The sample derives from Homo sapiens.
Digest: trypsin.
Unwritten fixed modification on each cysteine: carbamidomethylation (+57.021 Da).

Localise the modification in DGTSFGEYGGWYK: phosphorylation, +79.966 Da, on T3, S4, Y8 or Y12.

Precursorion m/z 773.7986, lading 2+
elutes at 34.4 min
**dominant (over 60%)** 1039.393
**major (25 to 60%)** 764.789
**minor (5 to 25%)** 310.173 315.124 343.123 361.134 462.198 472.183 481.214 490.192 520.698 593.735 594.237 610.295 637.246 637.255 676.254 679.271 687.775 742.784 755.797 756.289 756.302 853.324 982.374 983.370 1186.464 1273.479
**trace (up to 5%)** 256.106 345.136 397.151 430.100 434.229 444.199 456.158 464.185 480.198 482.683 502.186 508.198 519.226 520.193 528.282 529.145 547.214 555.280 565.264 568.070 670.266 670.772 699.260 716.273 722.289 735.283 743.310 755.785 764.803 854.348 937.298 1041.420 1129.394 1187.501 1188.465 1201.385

DGTSFGEY[+79.9663]GGWYK, with Y8 as the site. There is a fit between y6 at 853.324, y8 at 1039.393 and y9 at 1186.464 and Y8, and none between y6 at 853.324, y8 at 1039.393 and y9 at 1186.464 and S4. Judged by y2 at 310.173, y5 at 610.295 and b8 at 937.298, the fit is to Y8 and not to Y12. The assignment to Y8 agrees with y6 at 853.324, y8 at 1039.393 and y9 at 1186.464, while the assignment to T3 does not.

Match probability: 0.99
Fragment ions: 1039.39 -> y8, 764.79 -> parent-H2O^2, 490.19 -> b5-H2O, 687.78 -> y11^2, 610.30 -> y5, 1186.46 -> y9, 853.32 -> y6, 594.24 -> y9^2+i, 982.37 -> y7, 593.74 -> y9^2, 343.12 -> b4-H2O, 679.27 -> y11-NH3^2, 361.13 -> b4, 310.17 -> y2, 1273.48 -> y10, 676.25 -> b7-H2O, 637.25 -> y10^2, 937.30 -> b8, 482.68 -> y7-H2O^2, 520.19 -> y8^2, 547.21 -> b6-H2O, 716.27 -> y12^2, 430.10 -> int. GEY[+79.9663], 508.20 -> b5